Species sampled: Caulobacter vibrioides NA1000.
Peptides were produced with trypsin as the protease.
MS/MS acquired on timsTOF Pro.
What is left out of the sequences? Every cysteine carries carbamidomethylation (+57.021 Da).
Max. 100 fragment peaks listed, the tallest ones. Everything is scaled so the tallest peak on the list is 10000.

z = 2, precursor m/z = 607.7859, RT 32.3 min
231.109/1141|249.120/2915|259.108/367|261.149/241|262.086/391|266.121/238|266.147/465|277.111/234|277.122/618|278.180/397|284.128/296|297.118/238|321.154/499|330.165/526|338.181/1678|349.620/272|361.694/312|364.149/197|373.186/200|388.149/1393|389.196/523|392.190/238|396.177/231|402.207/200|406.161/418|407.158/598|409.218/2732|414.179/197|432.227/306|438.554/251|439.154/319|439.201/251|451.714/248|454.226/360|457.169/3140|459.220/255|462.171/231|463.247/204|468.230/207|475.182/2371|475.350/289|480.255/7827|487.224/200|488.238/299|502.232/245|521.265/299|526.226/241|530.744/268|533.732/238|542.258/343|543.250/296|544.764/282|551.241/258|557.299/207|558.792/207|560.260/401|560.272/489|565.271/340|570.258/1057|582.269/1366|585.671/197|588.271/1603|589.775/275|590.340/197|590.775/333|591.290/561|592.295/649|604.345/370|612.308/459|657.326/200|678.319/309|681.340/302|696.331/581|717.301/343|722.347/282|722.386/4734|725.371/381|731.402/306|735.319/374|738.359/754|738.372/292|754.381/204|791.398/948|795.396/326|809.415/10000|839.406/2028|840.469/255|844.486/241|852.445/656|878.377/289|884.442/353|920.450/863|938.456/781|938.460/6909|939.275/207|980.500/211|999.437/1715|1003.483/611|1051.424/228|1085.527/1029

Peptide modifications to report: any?
No, nothing to report.

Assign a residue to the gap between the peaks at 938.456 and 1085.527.
Spacing 147.071 -> phenylalanine (F), residue mass 147.068.

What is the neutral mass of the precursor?
Multiplying (m/z − 1.00728) by 2 gives a neutral mass of 1213.557 Da.

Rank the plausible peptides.
  EFESLEAAYR, firm, 99%

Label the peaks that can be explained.
338.18 (y2) | 409.22 (y3) | 480.26 (y4) | 722.39 (y6) | 361.69 (y6++) | 809.42 (y7) | 938.46 (y8) | 1085.53 (y9) | 277.12 (b2) | 406.16 (b3) | 735.32 (b6) | 321.15 (y2-NH3) | 392.19 (y3-NH3) | 591.29 (y5-H2O) | 791.40 (y7-H2O) | 920.45 (y8-H2O) | 259.11 (b2-H2O) | 388.15 (b3-H2O) | 475.18 (b4-H2O) | 588.27 (b5-H2O) | 717.30 (b6-H2O) | 249.12 (a2) | 330.17 (int. ESL) | 364.15 (int. FES)

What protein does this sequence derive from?
histidine kinase (CCNA_02842, A0A0H3CAU7), residues 52 to 61.

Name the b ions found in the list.
b2, b3 and b6.

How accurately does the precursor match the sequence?
Against the calculated m/z of 607.7880, the error is -3.5 ppm.

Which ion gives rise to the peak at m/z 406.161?
The ion at m/z 406.161 is b3, corresponding to the first 3 residues (EFE), charge 1+.